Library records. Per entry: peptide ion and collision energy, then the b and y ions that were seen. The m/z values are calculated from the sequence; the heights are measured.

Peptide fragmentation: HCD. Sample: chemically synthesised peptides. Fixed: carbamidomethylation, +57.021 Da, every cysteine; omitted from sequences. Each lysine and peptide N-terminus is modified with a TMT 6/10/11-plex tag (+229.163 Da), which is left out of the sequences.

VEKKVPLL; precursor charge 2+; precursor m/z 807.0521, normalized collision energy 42
Mz 245.186 Int 8 y2
Mz 329.239 Int 27 b1
Mz 342.239 Int 10 y3
Mz 458.281 Int 33 b2
Mz 578.415 Int 5 y6²⁺
Mz 586.902 Int 100 b4²⁺
Mz 636.436 Int 53 b5²⁺
Mz 642.936 Int 3 y7²⁺
Mz 684.963 Int 4 b6²⁺
Mz 741.505 Int 12 b7²⁺
Mz 798.565 Int 6 y5
Mz 815.539 Int 31 b3
Mz 1155.823 Int 3 y6
Mz 1172.797 Int 6 b4
Mz 1284.865 Int 4 y7

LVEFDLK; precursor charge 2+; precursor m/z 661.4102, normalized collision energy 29
Mz 343.254 Int 54 b1
Mz 376.276 Int 25 y1
Mz 442.323 Int 35 b2
Mz 489.360 Int 100 y2
Mz 571.365 Int 34 b3
Mz 604.387 Int 14 y3
Mz 718.434 Int 9 b4
Mz 751.455 Int 25 y4
Mz 833.461 Int 67 b5
Mz 880.498 Int 25 y5
Mz 946.545 Int 7 b6
Mz 979.566 Int 31 y6

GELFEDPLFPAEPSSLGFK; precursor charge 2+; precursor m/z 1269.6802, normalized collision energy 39
Mz 287.192 Int 5 b1
Mz 376.276 Int 18 y1
Mz 416.234 Int 31 b2
Mz 523.344 Int 9 y2
Mz 529.318 Int 24 b3
Mz 580.366 Int 24 y3
Mz 676.387 Int 19 b4
Mz 693.450 Int 8 y4
Mz 780.482 Int 8 y5
Mz 805.429 Int 22 b5
Mz 867.514 Int 3 y6
Mz 920.456 Int 100 b6
Mz 964.567 Int 47 y7
Mz 1017.509 Int 7 b7
Mz 1093.609 Int 5 y8
Mz 1130.593 Int 16 b8
Mz 1164.646 Int 4 y9
Mz 1261.699 Int 32 y10
Mz 1277.661 Int 10 b9
Mz 1408.767 Int 6 y11
Mz 1618.904 Int 6 y13

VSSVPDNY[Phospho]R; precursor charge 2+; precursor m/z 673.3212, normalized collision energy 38
Mz 175.119 Int 36 y1
Mz 329.239 Int 48 b1
Mz 416.271 Int 19 b2
Mz 418.149 Int 7 y2
Mz 503.303 Int 56 b3
Mz 532.192 Int 100 y3
Mz 602.371 Int 73 b4
Mz 647.219 Int 3 y4
Mz 699.424 Int 1 b5
Mz 744.271 Int 51 y5
Mz 814.451 Int 36 b6
Mz 843.340 Int 7 y6
Mz 928.494 Int 7 b7
Mz 930.372 Int 9 y7
Mz 1017.404 Int 32 y8
Mz 1171.523 Int 8 b8

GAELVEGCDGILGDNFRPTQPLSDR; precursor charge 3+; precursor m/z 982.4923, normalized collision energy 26
Mz 175.119 Int 57 y1
Mz 487.271 Int 14 b3
Mz 665.847 Int 86 y11²⁺
Mz 699.424 Int 14 b5
Mz 828.466 Int 14 b6
Mz 893.466 Int 100 y16²⁺
Mz 913.474 Int 14 y8
Mz 1059.505 Int 14 y19²⁺
Mz 1160.546 Int 43 b9
Mz 1386.179 Int 14 b24²⁺

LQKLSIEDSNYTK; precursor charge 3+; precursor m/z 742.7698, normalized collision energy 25
Mz 343.254 Int 6 b1
Mz 376.276 Int 12 y1
Mz 414.789 Int 6 b3²⁺
Mz 471.331 Int 12 b4²⁺
Mz 477.323 Int 24 y2
Mz 514.847 Int 18 b5²⁺
Mz 571.389 Int 18 b6²⁺
Mz 635.910 Int 35 b7²⁺
Mz 640.387 Int 12 y3
Mz 693.424 Int 100 b8²⁺
Mz 736.940 Int 18 b9²⁺
Mz 793.961 Int 24 b10²⁺
Mz 841.462 Int 53 y5
Mz 875.493 Int 24 b11²⁺
Mz 926.017 Int 12 b12²⁺
Mz 942.528 Int 12 y12²⁺
Mz 956.489 Int 18 y6
Mz 1085.531 Int 18 y7
Mz 1285.647 Int 6 y9

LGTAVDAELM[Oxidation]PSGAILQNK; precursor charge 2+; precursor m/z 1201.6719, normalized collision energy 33
Mz 343.254 Int 29 b1
Mz 376.276 Int 29 y1
Mz 400.276 Int 11 b2
Mz 490.319 Int 37 y2
Mz 501.323 Int 22 b3
Mz 572.361 Int 35 b4
Mz 578.848 Int 2 y9²⁺
Mz 618.377 Int 40 y3
Mz 671.429 Int 38 b5
Mz 731.461 Int 43 y4
Mz 786.456 Int 100 b6
Mz 844.545 Int 16 y5
Mz 857.493 Int 20 b7
Mz 915.582 Int 7 y6
Mz 972.604 Int 15 y7
Mz 986.536 Int 47 b8
Mz 1059.636 Int 5 y8
Mz 1099.620 Int 44 b9
Mz 1156.689 Int 85 y9
Mz 1246.655 Int 25 b10
Mz 1303.724 Int 7 y10
Mz 1416.808 Int 4 y11
Mz 1545.851 Int 2 y12
Mz 1558.798 Int 2 b14
Mz 1616.888 Int 5 y13
Mz 1731.915 Int 2 y14

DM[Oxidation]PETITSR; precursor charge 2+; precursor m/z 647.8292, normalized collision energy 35
Mz 175.119 Int 64 y1
Mz 262.151 Int 14 y2
Mz 345.197 Int 100 b1
Mz 363.199 Int 11 y3
Mz 476.283 Int 12 y4
Mz 492.233 Int 26 b2
Mz 577.330 Int 46 y5
Mz 589.285 Int 2 b3
Mz 706.373 Int 3 y6
Mz 718.328 Int 13 b4
Mz 803.426 Int 56 y7
Mz 819.376 Int 18 b5
Mz 932.460 Int 11 b6
Mz 950.461 Int 10 y8
Mz 1033.507 Int 4 b7
Mz 1120.539 Int 4 b8

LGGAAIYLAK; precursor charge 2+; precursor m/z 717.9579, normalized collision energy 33
Mz 343.254 Int 90 b1
Mz 376.276 Int 88 y1
Mz 400.276 Int 30 b2
Mz 447.313 Int 72 y2
Mz 457.297 Int 26 b3
Mz 528.334 Int 54 b4
Mz 560.397 Int 55 y3
Mz 599.371 Int 76 b5
Mz 712.456 Int 100 b6
Mz 723.460 Int 89 y4
Mz 836.544 Int 31 y5
Mz 875.519 Int 41 b7
Mz 907.581 Int 21 y6
Mz 978.619 Int 7 y7
Mz 988.603 Int 29 b8
Mz 1035.640 Int 8 y8
Mz 1059.640 Int 19 b9
Mz 1092.661 Int 40 y9

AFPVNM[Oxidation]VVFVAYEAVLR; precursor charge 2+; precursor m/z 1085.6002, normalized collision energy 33
Mz 175.119 Int 14 y1
Mz 288.203 Int 2 y2
Mz 301.207 Int 71 b1
Mz 387.271 Int 2 y3
Mz 448.276 Int 100 b2
Mz 458.309 Int 18 y4
Mz 545.328 Int 7 b3
Mz 587.351 Int 4 y5
Mz 644.397 Int 17 b4
Mz 750.414 Int 7 y6
Mz 758.440 Int 14 b5
Mz 821.452 Int 14 y7
Mz 861.966 Int 3 y15²⁺
Mz 905.475 Int 5 b6
Mz 920.520 Int 10 y8
Mz 935.500 Int 3 y16²⁺
Mz 1004.544 Int 5 b7
Mz 1067.588 Int 26 y9
Mz 1103.612 Int 5 b8
Mz 1166.657 Int 24 y10
Mz 1250.681 Int 3 b9
Mz 1265.725 Int 16 y11
Mz 1349.749 Int 9 b10
Mz 1412.761 Int 2 y12
Mz 1420.786 Int 2 b11
Mz 1526.804 Int 4 y13
Mz 1625.872 Int 1 y14
Mz 1722.925 Int 12 y15
Mz 1869.993 Int 1 y16

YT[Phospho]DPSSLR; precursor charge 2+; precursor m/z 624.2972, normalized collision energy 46
Mz 175.119 Int 56 y1
Mz 288.203 Int 7 y2
Mz 375.235 Int 4 y3
Mz 393.234 Int 15 b1
Mz 462.267 Int 2 y4
Mz 559.320 Int 100 y5
Mz 689.274 Int 3 b3

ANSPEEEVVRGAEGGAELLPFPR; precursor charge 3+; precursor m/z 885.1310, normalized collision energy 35
Mz 175.119 Int 20 y1
Mz 272.172 Int 31 y2
Mz 301.207 Int 41 b1
Mz 415.250 Int 29 b2
Mz 419.240 Int 5 y3
Mz 502.282 Int 42 b3
Mz 516.293 Int 51 y4
Mz 629.377 Int 15 y5
Mz 657.346 Int 5 y13²⁺
Mz 670.854 Int 25 b10²⁺
Mz 699.365 Int 5 b11²⁺
Mz 728.378 Int 42 b5
Mz 734.883 Int 3 b12²⁺
Mz 735.397 Int 8 y14²⁺
Mz 742.461 Int 41 y6
Mz 784.931 Int 7 y15²⁺
Mz 799.405 Int 29 b13²⁺
Mz 827.915 Int 5 b14²⁺
Mz 834.465 Int 34 y16²⁺
Mz 856.426 Int 10 b15²⁺
Mz 857.420 Int 42 b6
Mz 891.945 Int 19 b16²⁺
Mz 898.986 Int 29 y17²⁺
Mz 956.466 Int 100 b17²⁺
Mz 963.508 Int 31 y18²⁺
Mz 986.463 Int 64 b7
Mz 1013.008 Int 68 b18²⁺
Mz 1028.029 Int 5 y19²⁺
Mz 1056.584 Int 58 y10
Mz 1069.550 Int 53 b19²⁺
Mz 1076.555 Int 31 y20²⁺
Mz 1085.531 Int 27 b8
Mz 1118.076 Int 5 b20²⁺
Mz 1120.071 Int 17 y21²⁺
Mz 1177.093 Int 29 y22²⁺
Mz 1184.600 Int 17 b9
Mz 1185.626 Int 25 y11
Mz 1191.611 Int 14 b21²⁺
Mz 1240.137 Int 20 b22²⁺
Mz 1256.663 Int 10 y12
Mz 1313.685 Int 54 y13